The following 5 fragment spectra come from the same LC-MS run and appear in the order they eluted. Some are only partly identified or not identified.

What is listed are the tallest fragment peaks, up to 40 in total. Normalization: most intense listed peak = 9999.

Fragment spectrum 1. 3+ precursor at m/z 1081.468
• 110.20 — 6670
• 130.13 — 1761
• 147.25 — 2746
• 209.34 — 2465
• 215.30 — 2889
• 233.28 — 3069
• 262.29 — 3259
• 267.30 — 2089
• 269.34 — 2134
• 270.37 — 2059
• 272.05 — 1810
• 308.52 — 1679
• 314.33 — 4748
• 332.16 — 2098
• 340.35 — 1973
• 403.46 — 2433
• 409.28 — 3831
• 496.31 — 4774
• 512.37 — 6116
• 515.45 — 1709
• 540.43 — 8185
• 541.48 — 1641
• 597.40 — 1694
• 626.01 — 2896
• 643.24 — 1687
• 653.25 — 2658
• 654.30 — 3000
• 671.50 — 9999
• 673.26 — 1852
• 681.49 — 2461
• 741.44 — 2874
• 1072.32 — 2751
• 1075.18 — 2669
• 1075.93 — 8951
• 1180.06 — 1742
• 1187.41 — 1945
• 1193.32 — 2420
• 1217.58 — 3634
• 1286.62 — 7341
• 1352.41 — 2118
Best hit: MTVAHMWFDN(deam)QIHEADTTEDQSGTSFDK, outside chance; MTVAHMWFDNQ(deam)IHEADTTEDQSGTSFDK, outside chance; MTVAHMWFDNQIHEADTTEDQSGTSFDK picked at isotope +1, outside chance; MTVAHMWFDNQIHEADTTEDQ(deam)SGTSFDK, outside chance
Peak annotations (top candidate):
• 110.20 — 6670 imm. H
• 130.13 — 1761 y1-NH3
• 147.25 — 2746 y1
• 209.34 — 2465 none
• 215.30 — 2889 b2-H2O
• 233.28 — 3069 b2
• 262.29 — 3259 y2
• 267.30 — 2089 none
• 269.34 — 2134 none
• 270.37 — 2059 none
• 272.05 — 1810 none
• 308.52 — 1679 none
• 314.33 — 4748 b3-H2O
• 332.16 — 2098 b3
• 340.35 — 1973 none
• 403.46 — 2433 b4
• 409.28 — 3831 y3
• 496.31 — 4774 y4
• 512.37 — 6116 a5
• 515.45 — 1709 none
• 540.43 — 8185 b5
• 541.48 — 1641 b5 isotope
• 597.40 — 1694 y5
• 626.01 — 2896 none
• 643.24 — 1687 none
• 653.25 — 2658 none
• 654.30 — 3000 y6
• 671.50 — 9999 b6
• 673.26 — 1852 none
• 681.49 — 2461 none
• 741.44 — 2874 y7
• 1072.32 — 2751 none
• 1075.18 — 2669 none
• 1075.93 — 8951 prec-H2O+++
• 1180.06 — 1742 none
• 1187.41 — 1945 b20++
• 1193.32 — 2420 none
• 1217.58 — 3634 b10-NH3
• 1286.62 — 7341 y22++
• 1352.41 — 2118 y23++

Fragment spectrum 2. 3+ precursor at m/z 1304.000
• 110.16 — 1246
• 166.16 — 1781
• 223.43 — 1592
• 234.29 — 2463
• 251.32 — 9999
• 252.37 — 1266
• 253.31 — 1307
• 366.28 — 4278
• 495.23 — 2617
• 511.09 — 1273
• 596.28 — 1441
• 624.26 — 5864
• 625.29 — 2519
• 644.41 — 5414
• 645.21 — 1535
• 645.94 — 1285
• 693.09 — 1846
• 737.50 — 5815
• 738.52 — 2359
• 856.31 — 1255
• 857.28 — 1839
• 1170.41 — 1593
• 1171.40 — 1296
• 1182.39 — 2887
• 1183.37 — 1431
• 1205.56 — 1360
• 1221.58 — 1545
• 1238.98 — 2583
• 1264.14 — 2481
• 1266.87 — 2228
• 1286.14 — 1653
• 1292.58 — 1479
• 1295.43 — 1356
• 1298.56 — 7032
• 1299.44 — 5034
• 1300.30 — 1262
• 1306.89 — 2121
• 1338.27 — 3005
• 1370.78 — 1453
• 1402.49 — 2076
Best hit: LHDEEIQELQAQIQEQ(deam)HVQIDVDVSKPDLTAALR, outside chance; LHDEEIQELQAQIQEQHVQ(deam)IDVDVSKPDLTAALR, outside chance; LHDEEIQELQAQIQ(deam)EQHVQIDVDVSKPDLTAALR, outside chance; LHDEEIQELQAQ(deam)IQEQHVQIDVDVSKPDLTAALR, outside chance
Too few site-determining ions to place the modification firmly.
Peak annotations (top candidate):
• 110.16 — 1246 imm. H
• 166.16 — 1781 none
• 223.43 — 1592 none
• 234.29 — 2463 none
• 251.32 — 9999 b2
• 252.37 — 1266 none
• 253.31 — 1307 none
• 366.28 — 4278 b3
• 495.23 — 2617 b4
• 511.09 — 1273 none
• 596.28 — 1441 a5
• 624.26 — 5864 b5
• 625.29 — 2519 b5 isotope
• 644.41 — 5414 y6
• 645.21 — 1535 none
• 645.94 — 1285 none
• 693.09 — 1846 y13++
• 737.50 — 5815 b6
• 738.52 — 2359 b6 isotope
• 856.31 — 1255 none
• 857.28 — 1839 none
• 1170.41 — 1593 none
• 1171.40 — 1296 none
• 1182.39 — 2887 y21++
• 1183.37 — 1431 none
• 1205.56 — 1360 none
• 1221.58 — 1545 none
• 1238.98 — 2583 y22++
• 1264.14 — 2481 none
• 1266.87 — 2228 none
• 1286.14 — 1653 none
• 1292.58 — 1479 none
• 1295.43 — 1356 none
• 1298.56 — 7032 none
• 1299.44 — 5034 none
• 1300.30 — 1262 none
• 1306.89 — 2121 b11
• 1338.27 — 3005 y24++
• 1370.78 — 1453 b23++
• 1402.49 — 2076 y25++

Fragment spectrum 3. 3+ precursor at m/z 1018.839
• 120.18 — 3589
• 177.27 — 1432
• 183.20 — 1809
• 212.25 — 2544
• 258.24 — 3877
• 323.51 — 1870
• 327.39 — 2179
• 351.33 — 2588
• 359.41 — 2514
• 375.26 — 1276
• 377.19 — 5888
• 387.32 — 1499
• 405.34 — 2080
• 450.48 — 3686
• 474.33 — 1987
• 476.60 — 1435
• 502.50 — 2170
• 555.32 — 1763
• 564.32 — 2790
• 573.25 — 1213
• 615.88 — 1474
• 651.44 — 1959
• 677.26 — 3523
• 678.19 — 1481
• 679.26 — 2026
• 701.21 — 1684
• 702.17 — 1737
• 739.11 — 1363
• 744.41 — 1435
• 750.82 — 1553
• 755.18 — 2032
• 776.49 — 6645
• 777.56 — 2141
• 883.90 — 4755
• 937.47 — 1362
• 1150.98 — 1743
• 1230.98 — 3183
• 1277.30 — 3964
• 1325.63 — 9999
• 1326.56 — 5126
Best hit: EAGFPPGVVN(deam)IVPGYGPTAGAAISSHMDVDK, favoured; EAGFPPGVVNIVPGYGPTAGAAISSHMDVDK picked at isotope +1, outside chance
The extra dalton could be deamidation or an isotope peak.
Peak annotations (top candidate):
• 120.18 — 3589 imm. F
• 177.27 — 1432 none
• 183.20 — 1809 b2-H2O
• 212.25 — 2544 none
• 258.24 — 3877 b3
• 323.51 — 1870 none
• 327.39 — 2179 none
• 351.33 — 2588 none
• 359.41 — 2514 none
• 375.26 — 1276 none
• 377.19 — 5888 none
• 387.32 — 1499 b4-H2O
• 405.34 — 2080 b4
• 450.48 — 3686 none
• 474.33 — 1987 a5
• 476.60 — 1435 none
• 502.50 — 2170 b5
• 555.32 — 1763 none
• 564.32 — 2790 none
• 573.25 — 1213 none
• 615.88 — 1474 y12++
• 651.44 — 1959 y13++
• 677.26 — 3523 none
• 678.19 — 1481 none
• 679.26 — 2026 none
• 701.21 — 1684 none
• 702.17 — 1737 y14++
• 739.11 — 1363 none
• 744.41 — 1435 y6
• 750.82 — 1553 y15++
• 755.18 — 2032 none
• 776.49 — 6645 none
• 777.56 — 2141 none
• 883.90 — 4755 none
• 937.47 — 1362 y19++
• 1150.98 — 1743 y23++
• 1230.98 — 3183 y12
• 1277.30 — 3964 y26++
• 1325.63 — 9999 y27++
• 1326.56 — 5126 none

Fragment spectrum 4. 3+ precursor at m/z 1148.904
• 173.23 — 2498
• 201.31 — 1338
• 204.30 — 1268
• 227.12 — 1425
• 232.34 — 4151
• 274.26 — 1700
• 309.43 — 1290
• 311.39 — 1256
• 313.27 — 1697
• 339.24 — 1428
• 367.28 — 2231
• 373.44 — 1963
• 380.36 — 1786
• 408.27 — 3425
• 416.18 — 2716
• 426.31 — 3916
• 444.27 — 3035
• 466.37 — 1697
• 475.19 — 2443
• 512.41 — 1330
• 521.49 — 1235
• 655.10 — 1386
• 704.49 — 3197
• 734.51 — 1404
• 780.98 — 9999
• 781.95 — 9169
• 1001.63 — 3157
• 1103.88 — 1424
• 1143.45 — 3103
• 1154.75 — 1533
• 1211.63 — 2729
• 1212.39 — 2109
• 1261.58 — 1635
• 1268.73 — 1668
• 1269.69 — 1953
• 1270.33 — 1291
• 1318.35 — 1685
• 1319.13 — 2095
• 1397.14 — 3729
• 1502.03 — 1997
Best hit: SLDGAPIGVVDQSPPGEGSVPGPGVISYTTIQDGR and a sodium ion in place of a proton (+21.982 Da), position not fixed by the fragments, uncertain
Peak annotations:
• 173.23 — 2498 a2
• 201.31 — 1338 b2
• 204.30 — 1268 none
• 227.12 — 1425 none
• 232.34 — 4151 y2
• 274.26 — 1700 none
• 309.43 — 1290 none
• 311.39 — 1256 none
• 313.27 — 1697 none
• 339.24 — 1428 none
• 367.28 — 2231 none
• 373.44 — 1963 b4
• 380.36 — 1786 none
• 408.27 — 3425 none
• 416.18 — 2716 none
• 426.31 — 3916 b5-H2O
• 444.27 — 3035 b5
• 466.37 — 1697 none
• 475.19 — 2443 y4
• 512.41 — 1330 none
• 521.49 — 1235 none
• 655.10 — 1386 none
• 704.49 — 3197 none
• 734.51 — 1404 none
• 780.98 — 9999 y15++
• 781.95 — 9169 none
• 1001.63 — 3157 none
• 1103.88 — 1424 none
• 1143.45 — 3103 none
• 1154.75 — 1533 none
• 1211.63 — 2729 none
• 1212.39 — 2109 none
• 1261.58 — 1635 b13
• 1268.73 — 1668 y25++
• 1269.69 — 1953 none
• 1270.33 — 1291 none
• 1318.35 — 1685 y26++
• 1319.13 — 2095 none
• 1397.14 — 3729 none
• 1502.03 — 1997 none

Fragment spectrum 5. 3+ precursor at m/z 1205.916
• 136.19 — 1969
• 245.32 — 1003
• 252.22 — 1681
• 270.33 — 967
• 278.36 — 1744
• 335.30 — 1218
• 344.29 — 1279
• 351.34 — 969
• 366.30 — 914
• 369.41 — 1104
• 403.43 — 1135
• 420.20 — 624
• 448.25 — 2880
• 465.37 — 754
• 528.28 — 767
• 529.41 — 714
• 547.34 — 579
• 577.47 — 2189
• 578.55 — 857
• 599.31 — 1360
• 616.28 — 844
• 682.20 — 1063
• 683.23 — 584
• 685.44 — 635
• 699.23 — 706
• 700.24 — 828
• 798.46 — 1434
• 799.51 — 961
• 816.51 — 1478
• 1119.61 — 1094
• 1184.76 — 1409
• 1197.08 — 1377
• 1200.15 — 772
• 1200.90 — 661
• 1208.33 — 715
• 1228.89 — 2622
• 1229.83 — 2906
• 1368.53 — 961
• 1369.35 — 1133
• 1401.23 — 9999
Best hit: IGYNPATVPFVPISGWHGDNMLEPSPNM(ox)PWFK picked at isotope +1, uncertain; IGYNPATVPFVPISGWHGDN(deam)MLEPSPNM(ox)PWFK, outside chance
Peak annotations (top candidate):
• 136.19 — 1969 imm. Y
• 245.32 — 1003 none
• 252.22 — 1681 none
• 270.33 — 967 none
• 278.36 — 1744 none
• 335.30 — 1218 none
• 344.29 — 1279 none
• 351.34 — 969 none
• 366.30 — 914 none
• 369.41 — 1104 none
• 403.43 — 1135 none
• 420.20 — 624 none
• 448.25 — 2880 b4
• 465.37 — 754 none
• 528.28 — 767 b5-NH3
• 529.41 — 714 none
• 547.34 — 579 none
• 577.47 — 2189 y4
• 578.55 — 857 y4 isotope
• 599.31 — 1360 b6-NH3
• 616.28 — 844 b6
• 682.20 — 1063 none
• 683.23 — 584 none
• 685.44 — 635 b13++
• 699.23 — 706 none
• 700.24 — 828 none
• 798.46 — 1434 b8-H2O
• 799.51 — 961 none
• 816.51 — 1478 b8
• 1119.61 — 1094 y9
• 1184.76 — 1409 none
• 1197.08 — 1377 none
• 1200.15 — 772 none
• 1200.90 — 661 none
• 1208.33 — 715 none
• 1228.89 — 2622 y21++
• 1229.83 — 2906 none
• 1368.53 — 961 none
• 1369.35 — 1133 none
• 1401.23 — 9999 none

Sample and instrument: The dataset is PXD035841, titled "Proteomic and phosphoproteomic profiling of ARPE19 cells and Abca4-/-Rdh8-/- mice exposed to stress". The study's record names Homo sapiens and Mus musculus. Digestion was done with trypsin. Recorded with HCD fragmentation (instrument: Orbitrap Fusion Lumos). Fragments were measured at unit resolution, so match them within 0.5 m/z.